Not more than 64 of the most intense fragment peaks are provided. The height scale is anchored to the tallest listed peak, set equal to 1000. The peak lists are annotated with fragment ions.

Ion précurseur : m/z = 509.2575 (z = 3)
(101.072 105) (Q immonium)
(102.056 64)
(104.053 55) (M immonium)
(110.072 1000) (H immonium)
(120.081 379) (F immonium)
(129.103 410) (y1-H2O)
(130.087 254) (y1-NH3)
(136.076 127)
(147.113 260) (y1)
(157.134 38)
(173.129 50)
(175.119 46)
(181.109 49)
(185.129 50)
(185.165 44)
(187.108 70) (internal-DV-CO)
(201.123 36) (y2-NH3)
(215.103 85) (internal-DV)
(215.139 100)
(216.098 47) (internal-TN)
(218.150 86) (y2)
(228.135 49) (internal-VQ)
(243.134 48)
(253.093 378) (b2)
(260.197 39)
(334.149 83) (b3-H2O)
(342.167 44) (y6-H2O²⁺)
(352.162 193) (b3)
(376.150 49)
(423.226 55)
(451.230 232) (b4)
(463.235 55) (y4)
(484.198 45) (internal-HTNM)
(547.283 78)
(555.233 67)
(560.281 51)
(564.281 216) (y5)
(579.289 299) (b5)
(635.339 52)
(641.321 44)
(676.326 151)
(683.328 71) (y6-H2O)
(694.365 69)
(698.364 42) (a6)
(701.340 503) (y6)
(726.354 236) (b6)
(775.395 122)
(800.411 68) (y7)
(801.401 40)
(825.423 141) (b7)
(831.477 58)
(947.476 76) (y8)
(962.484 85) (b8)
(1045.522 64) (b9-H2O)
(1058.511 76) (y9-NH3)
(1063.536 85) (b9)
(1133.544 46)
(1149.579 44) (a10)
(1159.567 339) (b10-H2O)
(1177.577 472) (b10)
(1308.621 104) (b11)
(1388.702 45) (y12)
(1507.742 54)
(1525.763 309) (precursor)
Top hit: HDVVQFVHTNMAK
Conf.: 99%
Runners-up: none in contention
PTMs: none; Monoisotopic mass: 1524.7507 Da; Protein match: Large ribosomal subunit protein uL4 (RPL4, P49669); Organism: Trypanosoma brucei; Measured neutral mass: 1524.751 Da; Stretches of unproven order: none

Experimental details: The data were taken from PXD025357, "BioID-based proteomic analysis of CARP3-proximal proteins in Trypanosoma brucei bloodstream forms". Source organism: Trypanosoma brucei. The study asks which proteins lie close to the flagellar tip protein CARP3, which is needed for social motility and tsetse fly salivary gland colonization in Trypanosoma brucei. Protease for the digest: trypsin. Instrument | Q Exactive. Charge deconvolution was applied to those fragments whose charge was readable.